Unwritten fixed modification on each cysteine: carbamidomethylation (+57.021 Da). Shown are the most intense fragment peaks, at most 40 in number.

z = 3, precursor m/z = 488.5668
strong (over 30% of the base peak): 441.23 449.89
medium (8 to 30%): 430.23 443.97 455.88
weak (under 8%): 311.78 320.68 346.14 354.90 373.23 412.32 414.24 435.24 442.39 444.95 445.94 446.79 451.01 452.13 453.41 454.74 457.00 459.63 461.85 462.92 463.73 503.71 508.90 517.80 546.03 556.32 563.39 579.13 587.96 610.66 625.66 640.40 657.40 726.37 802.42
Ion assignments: 430.23 (y4), 454.74 (y8++), 556.32 (b5), 517.80 (b9++), 726.37 (b7-H3PO4), 455.88 (p-H3PO4+++)
Shortlist:
1) KDPSQTS[Phospho]PLGTPR, 0.95
Error: -2.2 ppm | Explained intensity: 17% | Bond coverage: 2 of 12 | Source protein: Pleckstrin homology domain-containing family A member 6 (Plekha6, Q7TQG1) | Measured neutral mass: 1462.679 Da

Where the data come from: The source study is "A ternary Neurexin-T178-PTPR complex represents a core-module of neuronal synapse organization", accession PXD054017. Species listed for the study: Mus musculus and Rattus norvegicus. Recorded for this sample: material: brain membrane fraction; treatment: affinity purification with anti-NRX1A; method: Orbitrap Elite, CID top10. The digestion used trypsin. Dissociation method: CID. Low-resolution MS/MS; allow 0.5 m/z on fragment masses.